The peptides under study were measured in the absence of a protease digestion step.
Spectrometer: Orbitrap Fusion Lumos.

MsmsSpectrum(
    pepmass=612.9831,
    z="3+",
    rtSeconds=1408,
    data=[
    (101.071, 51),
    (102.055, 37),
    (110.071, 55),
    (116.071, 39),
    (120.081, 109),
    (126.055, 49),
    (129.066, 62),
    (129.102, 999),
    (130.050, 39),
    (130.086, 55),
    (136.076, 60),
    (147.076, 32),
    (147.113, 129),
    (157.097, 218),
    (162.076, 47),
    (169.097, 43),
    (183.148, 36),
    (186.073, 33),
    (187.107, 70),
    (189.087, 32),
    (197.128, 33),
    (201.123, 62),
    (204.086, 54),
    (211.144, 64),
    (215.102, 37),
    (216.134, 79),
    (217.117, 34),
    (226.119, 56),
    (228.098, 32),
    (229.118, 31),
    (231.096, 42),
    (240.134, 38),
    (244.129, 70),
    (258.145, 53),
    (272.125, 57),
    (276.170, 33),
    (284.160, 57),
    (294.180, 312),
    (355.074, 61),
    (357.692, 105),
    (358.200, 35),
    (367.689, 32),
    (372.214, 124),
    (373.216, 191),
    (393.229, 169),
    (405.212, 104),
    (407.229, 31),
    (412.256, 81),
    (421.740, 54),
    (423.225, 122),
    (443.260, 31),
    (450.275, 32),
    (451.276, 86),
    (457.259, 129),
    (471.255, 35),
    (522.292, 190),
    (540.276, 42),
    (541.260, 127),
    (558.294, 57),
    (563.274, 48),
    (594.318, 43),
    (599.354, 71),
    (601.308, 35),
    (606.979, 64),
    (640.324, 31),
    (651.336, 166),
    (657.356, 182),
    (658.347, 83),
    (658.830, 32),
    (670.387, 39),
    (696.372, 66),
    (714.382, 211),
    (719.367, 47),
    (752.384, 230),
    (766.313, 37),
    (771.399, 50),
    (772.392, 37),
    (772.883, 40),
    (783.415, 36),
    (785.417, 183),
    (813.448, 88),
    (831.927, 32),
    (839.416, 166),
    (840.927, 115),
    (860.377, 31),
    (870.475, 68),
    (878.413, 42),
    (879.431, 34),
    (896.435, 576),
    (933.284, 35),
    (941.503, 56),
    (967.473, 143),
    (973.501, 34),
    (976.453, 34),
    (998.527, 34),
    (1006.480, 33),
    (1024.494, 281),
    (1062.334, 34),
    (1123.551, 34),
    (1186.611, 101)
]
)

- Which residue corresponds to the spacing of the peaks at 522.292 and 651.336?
  That is a gap of 129.044, so it matches glutamate (E) (residue mass 129.043).

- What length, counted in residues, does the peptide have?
  Length: 18 residues.

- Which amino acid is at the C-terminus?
  K = lysine.

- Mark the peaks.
  147.113 -> y1 | 294.180 -> y2 | 423.225 -> y3 | 522.292 -> y4 | 651.336 -> y5 | 752.384 -> y6 | 839.416 -> y7 | 896.435 -> y8 | 967.473 -> y9 | 1024.494 -> y10 | 1123.551 -> y11 | 719.367 -> y14²⁺ | 783.415 -> y15²⁺ | 840.927 -> y16²⁺ | 157.097 -> b2 | 272.125 -> b3 | 599.354 -> b6 | 714.382 -> b7 | 357.692 -> b7²⁺ | 813.448 -> b8 | 407.229 -> b8²⁺ | 870.475 -> b9 | 941.503 -> b10 | 471.255 -> b10²⁺ | 998.527 -> b11 | 1186.611 -> b13 | 772.392 -> b16²⁺ | 130.086 -> y1-NH3 | 276.170 -> y2-H2O | 405.212 -> y3-H2O | 367.689 -> y6-H2O²⁺ | 878.413 -> y8-H2O | 1006.480 -> y10-H2O | 831.927 -> y16-H2O²⁺ | 696.372 -> b7-H2O | 129.102 -> a2 | 244.129 -> a3 | 606.979 -> p-H2O³⁺ | 101.071 -> internal-GA-CO | 129.066 -> internal-GA | 187.107 -> internal-VD-CO | 189.087 -> internal-ST | 201.123 -> internal-EV-CO | 215.102 -> internal-VD | 229.118 -> internal-EV | 231.096 -> internal-TE | 443.260 -> internal-DKKA | 102.055 -> immonium E | 120.081 -> immonium F

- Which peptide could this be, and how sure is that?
  GVDKKADVGAGSTEVEFK
Certainty: 0.99

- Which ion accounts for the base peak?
  At m/z 129.102: a2, corresponding to the first 2 residues (GV), charge 1+, minus CO.

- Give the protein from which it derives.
  40S ribosomal protein S10-like (LOC103519819, Q0PXY1), residues 129 to 146.

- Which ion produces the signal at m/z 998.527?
  At m/z 998.527: b11, corresponding to the first 11 residues (GVDKKADVGAG), charge 1+.

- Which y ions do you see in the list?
  y1, y2, y3, y4, y5, y6, y7, y8, y9, y10, y11, y14, y15 and y16.